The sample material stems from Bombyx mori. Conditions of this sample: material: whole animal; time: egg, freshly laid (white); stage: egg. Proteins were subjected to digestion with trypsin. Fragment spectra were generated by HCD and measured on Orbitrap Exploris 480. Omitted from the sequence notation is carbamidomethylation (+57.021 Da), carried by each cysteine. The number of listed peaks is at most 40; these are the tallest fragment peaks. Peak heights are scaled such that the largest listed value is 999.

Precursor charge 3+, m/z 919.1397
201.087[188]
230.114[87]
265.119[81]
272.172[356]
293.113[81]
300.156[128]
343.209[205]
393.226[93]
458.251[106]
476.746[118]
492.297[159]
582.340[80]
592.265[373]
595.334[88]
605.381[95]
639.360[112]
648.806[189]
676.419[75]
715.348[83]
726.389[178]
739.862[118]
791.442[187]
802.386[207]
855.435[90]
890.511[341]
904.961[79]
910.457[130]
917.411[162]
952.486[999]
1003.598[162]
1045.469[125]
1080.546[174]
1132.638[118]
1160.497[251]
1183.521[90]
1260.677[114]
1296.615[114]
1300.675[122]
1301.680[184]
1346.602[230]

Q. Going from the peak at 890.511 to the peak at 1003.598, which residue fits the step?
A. That is a gap of 113.087, so it matches leucine or isoleucine (L/I) (residue mass 113.084).

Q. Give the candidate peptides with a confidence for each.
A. AALHVLADVIEGAADTQQPESGPAAAPR (confidence 99%)

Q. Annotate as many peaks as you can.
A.
  272.172 y2
  343.209 y3
  582.340 y6
  639.360 y7
  726.389 y8
  855.435 y9
  952.486 y10
  476.746 y10^2
  1080.546 y11
  393.226 b4
  492.297 b5
  605.381 b6
  676.419 b7
  791.442 b8
  890.511 b9
  1003.598 b10
  1132.638 b11
  595.334 b12^2
  230.114 internal TQ
Probably mixed in: AEVYSHVHMELISVDQDSGAEWPR, charge 3, m/z 919.10; its peaks: b2 201.087, b3 300.156, y3 458.251, y7 802.386, y8 917.411, y9 1045.469, y10 1160.497, b10 1183.521, b11 1296.615, y12 1346.602